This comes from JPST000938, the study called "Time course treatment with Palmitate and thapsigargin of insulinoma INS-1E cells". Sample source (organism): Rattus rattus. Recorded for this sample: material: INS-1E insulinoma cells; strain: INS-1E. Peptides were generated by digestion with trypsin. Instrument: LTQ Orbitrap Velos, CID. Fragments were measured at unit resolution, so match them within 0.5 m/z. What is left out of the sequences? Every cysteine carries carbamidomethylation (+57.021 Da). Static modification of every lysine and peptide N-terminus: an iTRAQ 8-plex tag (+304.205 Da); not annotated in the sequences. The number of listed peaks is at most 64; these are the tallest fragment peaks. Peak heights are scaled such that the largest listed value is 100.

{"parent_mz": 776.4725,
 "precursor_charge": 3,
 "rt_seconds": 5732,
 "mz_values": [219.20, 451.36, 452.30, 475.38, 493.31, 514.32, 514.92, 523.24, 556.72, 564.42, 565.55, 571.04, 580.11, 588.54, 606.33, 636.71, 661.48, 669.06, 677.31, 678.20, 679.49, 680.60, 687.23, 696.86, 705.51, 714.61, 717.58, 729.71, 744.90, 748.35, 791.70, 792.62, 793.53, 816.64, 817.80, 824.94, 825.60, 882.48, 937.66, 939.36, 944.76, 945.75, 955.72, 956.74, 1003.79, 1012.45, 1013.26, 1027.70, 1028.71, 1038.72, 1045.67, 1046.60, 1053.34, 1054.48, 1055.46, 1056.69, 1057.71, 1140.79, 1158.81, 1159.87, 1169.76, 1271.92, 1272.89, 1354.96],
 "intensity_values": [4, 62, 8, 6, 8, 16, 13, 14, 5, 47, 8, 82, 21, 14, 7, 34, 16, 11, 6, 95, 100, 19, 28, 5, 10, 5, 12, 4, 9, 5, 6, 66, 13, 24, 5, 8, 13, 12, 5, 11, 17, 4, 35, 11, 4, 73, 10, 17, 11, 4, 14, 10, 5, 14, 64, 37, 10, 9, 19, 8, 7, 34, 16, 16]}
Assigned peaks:
- y1, 451.36
- y1 M+1, 452.30
- b2, 475.38
- b7-H2O^2, 514.32
- b7^2, 523.24
- y2, 564.42
- y2 M+1, 565.55
- b8-H2O^2, 571.04
- b8^2, 580.11
- b3, 588.54
- b9^2, 636.71
- y3-H2O, 661.48
- b10-H2O^2, 678.20
- y3, 679.49
- y3 M+1, 680.60
- b10^2, 687.23
- b4, 717.58
- y4, 792.62
- y4 M+1, 793.53
- b5, 816.64
- b5 M+1, 817.80
- b13^2, 882.48
- y5-H2O, 937.66
- b14^2, 939.36
- b6, 944.76
- b6 M+1, 945.75
- y5, 955.72
- y5 M+1, 956.74
- b7-H2O, 1027.70
- b7-H2O M+1, 1028.71
- y6-H2O, 1038.72
- b7, 1045.67
- b7 M+1, 1046.60
- y6, 1056.69
- y6 M+1, 1057.71
- b8-H2O, 1140.79
- b8, 1158.81
- b8 M+1, 1159.87
- y7, 1169.76
- b9, 1271.92
- b9 M+1, 1272.89
- b10-H2O, 1354.96
Interpretation: AVIEVQTLITYLDLK
P(correct): 99%
Mods: only the fixed ones
Molecular formula: C94[13C]14H183N23[15N]2O30
Error: -0.7 ppm
Protein match: BAG family molecular chaperone regulator 5 (Bag5, Q5QJC9)
Neutral mass: 2326.396 Da
Order taken from the database: A1-V2